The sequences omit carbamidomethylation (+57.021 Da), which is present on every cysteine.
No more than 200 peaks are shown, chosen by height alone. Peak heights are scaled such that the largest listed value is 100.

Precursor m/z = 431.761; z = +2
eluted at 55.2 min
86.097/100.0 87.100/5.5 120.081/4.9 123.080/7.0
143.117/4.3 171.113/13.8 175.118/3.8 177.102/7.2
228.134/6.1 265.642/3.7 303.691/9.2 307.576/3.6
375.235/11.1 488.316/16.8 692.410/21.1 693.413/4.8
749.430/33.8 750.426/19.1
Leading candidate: LGGFLSLR (99%)
Chemical formula: C40H67N11O10; Calculated monoisotopic mass: 861.5072 Da; Cleavages seen: 6 of 7; Organism: Amycolatopsis mediterranei; Neutral mass: 861.507 Da
Peaks accounted for:
* 86.097 = imm(L/I)
* 749.430 = y(7)
* 692.410 = y(6)
* 750.426 = y(7) isotope
* 488.316 = y(4)
* 171.113 = b(2)
* 375.235 = y(3)
* 228.134 = b(3)
* 87.100 = imm(L/I) isotope
* 120.081 = imm(F)
* 693.413 = y(6) isotope
* 143.117 = a(2)
* 175.118 = y(1)

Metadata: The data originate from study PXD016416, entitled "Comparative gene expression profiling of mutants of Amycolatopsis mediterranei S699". The sample is from Amycolatopsis mediterranei S699. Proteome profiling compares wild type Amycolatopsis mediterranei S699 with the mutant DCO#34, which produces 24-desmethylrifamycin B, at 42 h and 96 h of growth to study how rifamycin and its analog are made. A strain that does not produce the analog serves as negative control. Conditions of this sample: material: cells. Cleaved with trypsin. The mass spectrometer was Q Exactive.